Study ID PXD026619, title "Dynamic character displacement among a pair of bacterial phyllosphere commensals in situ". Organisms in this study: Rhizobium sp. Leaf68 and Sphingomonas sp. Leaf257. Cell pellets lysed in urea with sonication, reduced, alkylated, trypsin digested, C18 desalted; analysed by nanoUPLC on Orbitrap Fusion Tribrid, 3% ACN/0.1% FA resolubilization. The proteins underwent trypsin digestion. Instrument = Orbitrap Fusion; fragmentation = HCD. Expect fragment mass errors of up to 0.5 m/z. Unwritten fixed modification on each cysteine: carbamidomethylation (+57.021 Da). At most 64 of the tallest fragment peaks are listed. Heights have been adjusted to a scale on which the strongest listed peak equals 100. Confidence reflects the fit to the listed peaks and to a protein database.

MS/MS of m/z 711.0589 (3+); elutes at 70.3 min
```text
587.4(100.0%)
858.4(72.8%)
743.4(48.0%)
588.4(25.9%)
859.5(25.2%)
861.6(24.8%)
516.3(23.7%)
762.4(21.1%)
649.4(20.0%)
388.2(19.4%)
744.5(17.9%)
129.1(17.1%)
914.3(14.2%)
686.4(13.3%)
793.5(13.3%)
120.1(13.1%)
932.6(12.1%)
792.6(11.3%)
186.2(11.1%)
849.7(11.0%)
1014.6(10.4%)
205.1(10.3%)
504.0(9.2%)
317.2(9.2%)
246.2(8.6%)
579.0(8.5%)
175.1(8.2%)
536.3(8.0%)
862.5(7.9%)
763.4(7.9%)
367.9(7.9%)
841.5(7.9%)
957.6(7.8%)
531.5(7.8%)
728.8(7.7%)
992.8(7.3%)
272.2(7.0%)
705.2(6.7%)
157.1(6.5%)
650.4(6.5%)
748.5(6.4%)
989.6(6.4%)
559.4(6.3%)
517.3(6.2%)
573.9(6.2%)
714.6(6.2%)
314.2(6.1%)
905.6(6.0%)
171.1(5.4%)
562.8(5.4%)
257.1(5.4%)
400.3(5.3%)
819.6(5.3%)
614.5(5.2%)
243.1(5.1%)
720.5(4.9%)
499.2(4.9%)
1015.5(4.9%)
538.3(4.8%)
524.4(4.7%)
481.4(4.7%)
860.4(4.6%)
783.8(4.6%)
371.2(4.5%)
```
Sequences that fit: {"LGEVHLIVAGQGVDGVAQAAAR": 0.99}
Modifications: none
Formula: C92H155N29O29
Calculated monoisotopic mass: 2130.1546 Da
Intensity explained: 66%
Bond coverage: 18 of 21
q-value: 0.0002
Protein match: Electron transfer flavoprotein subunit alpha/FixB family protein (N4G62_16995, A0ABU5LUX0)
Protein positions: 28-49
Precursor neutral mass: 2130.155 Da
Residues whose order the peaks leave open: L1-G2, E3-H5
Peak assignments: b_2 at 171.1; y_1 at 175.1; y_2 at 246.2; a_3 at 272.2; y_3 at 317.2; y_4 at 388.2; y_5 at 516.3; y_5+i at 517.3; b_5 at 536.3; b_11²⁺ at 559.4; b_12-H2O²⁺ at 579.0; y_6 at 587.4; y_6+i at 588.4; b_6 at 649.4; b_6+i at 650.4; y_7 at 686.4; y_8 at 743.4; b_7 at 762.4; b_7+i at 763.4; y_9-NH3 at 841.5; y_9 at 858.4; y_9+i at 859.5; b_8 at 861.6; b_8+i at 862.5; b_9 at 932.6; y_10 at 957.6; b_10 at 989.6; y_11 at 1014.6; y_11+i at 1015.5